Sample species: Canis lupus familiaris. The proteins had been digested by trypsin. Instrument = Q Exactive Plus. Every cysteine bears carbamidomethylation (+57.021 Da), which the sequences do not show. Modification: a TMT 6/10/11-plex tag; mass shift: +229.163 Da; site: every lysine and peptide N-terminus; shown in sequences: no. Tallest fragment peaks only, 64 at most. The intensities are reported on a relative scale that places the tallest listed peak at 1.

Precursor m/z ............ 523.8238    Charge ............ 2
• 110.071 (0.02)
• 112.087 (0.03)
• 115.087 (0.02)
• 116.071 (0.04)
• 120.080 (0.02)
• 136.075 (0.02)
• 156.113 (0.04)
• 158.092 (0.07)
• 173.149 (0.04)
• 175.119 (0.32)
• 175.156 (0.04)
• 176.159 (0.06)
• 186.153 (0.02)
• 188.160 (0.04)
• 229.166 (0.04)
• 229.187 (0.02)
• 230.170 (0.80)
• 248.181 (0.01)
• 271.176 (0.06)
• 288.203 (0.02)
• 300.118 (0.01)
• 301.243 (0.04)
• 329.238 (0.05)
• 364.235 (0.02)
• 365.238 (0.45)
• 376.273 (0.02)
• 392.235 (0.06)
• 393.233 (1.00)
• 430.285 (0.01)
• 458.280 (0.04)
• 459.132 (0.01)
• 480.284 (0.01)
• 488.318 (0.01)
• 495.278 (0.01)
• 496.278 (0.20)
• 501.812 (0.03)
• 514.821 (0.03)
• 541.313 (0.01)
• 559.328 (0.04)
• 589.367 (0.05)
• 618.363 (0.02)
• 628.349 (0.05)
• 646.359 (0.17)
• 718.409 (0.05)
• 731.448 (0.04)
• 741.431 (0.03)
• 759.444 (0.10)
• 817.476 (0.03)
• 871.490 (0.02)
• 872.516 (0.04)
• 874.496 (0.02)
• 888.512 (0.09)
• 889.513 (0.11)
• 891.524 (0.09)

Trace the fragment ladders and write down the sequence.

The precursor has m/z 523.8238 and charge 2+, which gives a neutral mass of 1045.633 Da.

y ions in order from the C-terminus, measured from water plus a proton (19.018):
y1 175.119: +156.101 = R
y2 288.203: +113.084 = L/I
y4 488.318: +200.115 = tentatively L/I + S, or T + V, order unknown
y5 589.367: +101.049 = T
y6 718.409: +129.042 = E
The whole peptide (MH+) lies 328.23 above the last y ion, matching V with the terminal +229.16

b ladder from the N-terminus, baseline proton = 1.007:
b1 329.238: +328.231 = V with the terminal +229.16
b2 458.280: +129.042 = E
b3 559.328: +101.048 = T
b4 646.359: +87.031 = S
b5 759.444: +113.085 = L/I
The gap from the last b ion to the whole peptide (MH+, less water) is 269.19, which corresponds to tentatively L/I + R, order unknown

Peptide matched to the spectrum: VETSILR, computed mass 1045.633 Da. Caveat: nothing in these steps tells L from I.

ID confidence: secure
Peak annotations: [(230.170, "cleaved tag"), (175.119, "y1+"), (646.359, "b4+"), (759.444, "b5+"), (158.092, "y1-NH3+"), (271.176, "y2-NH3+"), (718.409, "y6+"), (329.238, "b1+"), (589.367, "y5+"), (628.349, "b4-H2O+"), (559.328, "b3+"), (731.448, "a5+"), (301.243, "a1+"), (458.280, "b2+"), (112.087, "immonium R-NH3"), (741.431, "b5-H2O+"), (514.821, "precursor-H2O++"), (618.363, "a4+"), (288.203, "y2+"), (430.285, "a2+"), (488.318, "y4+"), (541.313, "b3-H2O+")]